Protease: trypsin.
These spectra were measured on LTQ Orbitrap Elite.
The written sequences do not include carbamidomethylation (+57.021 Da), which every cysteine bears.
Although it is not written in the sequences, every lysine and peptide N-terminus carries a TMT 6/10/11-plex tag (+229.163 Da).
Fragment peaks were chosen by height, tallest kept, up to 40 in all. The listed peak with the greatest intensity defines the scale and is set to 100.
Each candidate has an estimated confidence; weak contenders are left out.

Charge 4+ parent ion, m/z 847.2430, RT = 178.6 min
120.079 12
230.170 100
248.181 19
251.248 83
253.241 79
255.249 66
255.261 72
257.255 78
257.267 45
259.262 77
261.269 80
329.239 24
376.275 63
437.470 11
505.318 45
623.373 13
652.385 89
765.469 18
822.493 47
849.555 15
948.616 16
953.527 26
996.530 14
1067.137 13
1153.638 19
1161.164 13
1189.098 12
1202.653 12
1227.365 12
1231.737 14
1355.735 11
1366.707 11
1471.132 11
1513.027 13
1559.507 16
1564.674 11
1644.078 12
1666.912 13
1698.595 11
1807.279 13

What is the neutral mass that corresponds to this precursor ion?
3384.943 Da, the result of (m/z minus 1.00728) times 4.

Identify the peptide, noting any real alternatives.
VYKVPADEKEALTTSLMGLFEK - 0.99

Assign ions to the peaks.
120.079 imm(F) | 230.170 cleaved tag | 329.239 b1 | 376.275 y1 | 505.318 y2 | 652.385 y3 | 765.469 y4 | 822.493 y5 | 849.555 b3 | 948.616 b4 | 953.527 y6 | 1153.638 y8 | 1231.737 b7 | 1355.735 y10

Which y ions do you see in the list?
y1, y2, y3, y4, y5, y6, y8 and y10.